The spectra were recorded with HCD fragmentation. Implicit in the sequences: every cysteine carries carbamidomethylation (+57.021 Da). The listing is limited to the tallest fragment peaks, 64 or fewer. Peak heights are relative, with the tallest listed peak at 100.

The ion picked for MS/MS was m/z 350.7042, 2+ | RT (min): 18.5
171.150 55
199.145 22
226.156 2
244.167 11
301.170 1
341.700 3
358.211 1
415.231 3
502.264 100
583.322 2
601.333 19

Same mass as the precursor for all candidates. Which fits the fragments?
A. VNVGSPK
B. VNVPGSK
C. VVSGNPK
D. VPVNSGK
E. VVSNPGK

The answer is C. b and y ions that find a matching peak: 3 for A, 2 for B, 7 for C, 2 for D and 5 for E.

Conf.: 99%
Labelled peaks: 244.167 [y2], 358.211 [y3], 415.231 [y4], 502.264 [y5], 601.333 [y6], 301.170 [y6++], 199.145 [b2], 226.156 [y2-H2O], 583.322 [y6-H2O], 171.150 [a2], 341.700 [precursor-H2O++]